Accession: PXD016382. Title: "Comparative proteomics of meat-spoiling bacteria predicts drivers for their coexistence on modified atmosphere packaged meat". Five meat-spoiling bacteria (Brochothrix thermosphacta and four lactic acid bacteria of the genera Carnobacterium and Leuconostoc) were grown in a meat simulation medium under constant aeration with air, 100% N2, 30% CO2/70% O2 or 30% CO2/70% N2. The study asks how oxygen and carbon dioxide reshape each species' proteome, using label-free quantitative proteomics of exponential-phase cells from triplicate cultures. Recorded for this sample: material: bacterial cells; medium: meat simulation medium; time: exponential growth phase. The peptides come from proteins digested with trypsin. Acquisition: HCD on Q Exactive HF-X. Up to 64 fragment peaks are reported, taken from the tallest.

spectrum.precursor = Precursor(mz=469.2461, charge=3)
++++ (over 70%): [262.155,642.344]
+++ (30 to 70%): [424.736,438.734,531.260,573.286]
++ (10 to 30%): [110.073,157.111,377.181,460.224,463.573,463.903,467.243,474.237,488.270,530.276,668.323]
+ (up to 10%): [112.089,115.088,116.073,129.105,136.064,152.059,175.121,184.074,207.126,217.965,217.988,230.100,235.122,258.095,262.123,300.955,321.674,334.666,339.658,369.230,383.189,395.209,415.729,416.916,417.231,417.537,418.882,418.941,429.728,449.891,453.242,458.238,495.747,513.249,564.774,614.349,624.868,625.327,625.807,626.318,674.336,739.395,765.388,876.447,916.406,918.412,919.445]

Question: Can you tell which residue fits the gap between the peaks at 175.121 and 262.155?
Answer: A gap of 87.034 fits serine (S), residue mass 87.032.

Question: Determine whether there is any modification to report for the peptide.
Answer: No modification to report.

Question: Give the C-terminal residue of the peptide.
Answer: Arginine (R)

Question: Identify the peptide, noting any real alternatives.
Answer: RPYAPGPHGPNSR
Confidence: very strong
Not ruled out: none close

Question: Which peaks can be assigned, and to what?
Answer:
110.073,Imm-H
112.089,Imm-R-NH3
157.111,y1-H2O
175.121,y1
207.126,internal PH-CO
235.122,internal PH
262.155,y2
321.674,b6²⁺
417.231,b3
429.728,b8-H2O²⁺
438.734,b8²⁺
458.238,b9-H2O²⁺
463.573,precursor-NH3³⁺
463.903,precursor-NH3³⁺ iso1
467.243,b9²⁺
488.270,b4
513.249,y5-NH3
530.276,y5
614.349,a6
642.344,b6
739.395,b7